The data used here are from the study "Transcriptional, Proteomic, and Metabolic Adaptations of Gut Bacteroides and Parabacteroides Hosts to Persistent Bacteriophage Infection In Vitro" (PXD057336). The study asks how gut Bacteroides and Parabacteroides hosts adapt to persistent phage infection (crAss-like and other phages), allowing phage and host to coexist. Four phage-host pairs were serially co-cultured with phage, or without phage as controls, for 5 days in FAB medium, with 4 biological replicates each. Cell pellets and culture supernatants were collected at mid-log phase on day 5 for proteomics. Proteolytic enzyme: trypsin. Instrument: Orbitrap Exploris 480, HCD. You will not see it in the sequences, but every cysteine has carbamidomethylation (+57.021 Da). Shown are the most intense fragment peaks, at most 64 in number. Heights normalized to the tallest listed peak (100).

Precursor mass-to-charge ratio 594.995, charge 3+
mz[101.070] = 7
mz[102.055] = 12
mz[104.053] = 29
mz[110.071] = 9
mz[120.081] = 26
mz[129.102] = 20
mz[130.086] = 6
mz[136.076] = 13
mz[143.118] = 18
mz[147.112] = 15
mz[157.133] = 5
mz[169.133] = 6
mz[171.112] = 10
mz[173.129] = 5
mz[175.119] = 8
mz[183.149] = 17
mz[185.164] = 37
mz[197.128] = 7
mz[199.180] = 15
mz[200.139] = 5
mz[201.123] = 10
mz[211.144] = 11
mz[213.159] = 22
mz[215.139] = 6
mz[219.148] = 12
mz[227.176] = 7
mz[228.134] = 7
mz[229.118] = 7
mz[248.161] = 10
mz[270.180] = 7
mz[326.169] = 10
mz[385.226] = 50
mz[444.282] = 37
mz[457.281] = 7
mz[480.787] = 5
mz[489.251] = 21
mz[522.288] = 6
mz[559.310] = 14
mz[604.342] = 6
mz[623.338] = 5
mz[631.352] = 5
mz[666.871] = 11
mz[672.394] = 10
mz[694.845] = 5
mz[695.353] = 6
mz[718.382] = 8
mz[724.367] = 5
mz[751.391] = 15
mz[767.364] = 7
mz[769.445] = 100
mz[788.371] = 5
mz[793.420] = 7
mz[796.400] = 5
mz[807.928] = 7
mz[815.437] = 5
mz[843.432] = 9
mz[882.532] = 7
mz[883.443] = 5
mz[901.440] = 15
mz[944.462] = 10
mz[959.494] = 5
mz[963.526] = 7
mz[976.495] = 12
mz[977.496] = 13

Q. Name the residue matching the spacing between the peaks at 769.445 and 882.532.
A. Observed 113.087, residue mass 113.084, matched to leucine or isoleucine (L/I).

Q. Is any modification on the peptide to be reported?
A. No, there is none to report.

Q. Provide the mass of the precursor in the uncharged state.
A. Subtract 1.00728 from the m/z and multiply the result by 3: 1781.963 Da.

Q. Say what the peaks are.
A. 147.11 [y1 +K]; 248.16 [y2 +T]; 444.28 [y4 +PV]; 559.31 [y5 +D]; 672.39 [y6 +I]; 769.45 [y7 +P]; 385.23 [y7^2]; 882.53 [y8 +L]; 213.16 [b2 +VL]; 270.18 [b3 +G]; 901.44 [b10]; 129.10 [y1-H2O]; 130.09 [y1-NH3]; 883.44 [b10-H2O]; 185.16 [a2]; 143.12 [int. LG-CO]; 169.13 [int. PV-CO]; 171.11 [int. LG]; 173.13 [int. VT-CO]; 183.15 [int. LP-CO]; 197.13 [int. PV]; 201.12 [int. VT]; 211.14 [int. LP]; 228.13 [int. GIG]; 229.12 [int. ID]; 326.17 [int. PID]; 522.29 [int. PIDPV]; 623.34 [int. PIDPVT]; 104.05 [imm M]

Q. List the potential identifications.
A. VLGIGDASGMLPIDPVTK
Probability correct: 0.99

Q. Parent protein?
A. Xylulose kinase (xylB_1, A0A6N2SP72, Bacteroides intestinalis), residues 176 to 193; the same sequence is also encoded elsewhere (other genes: 6).

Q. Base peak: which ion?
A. m/z 769.445 is y7: the last 7 residues (PIDPVTK), charge 1+.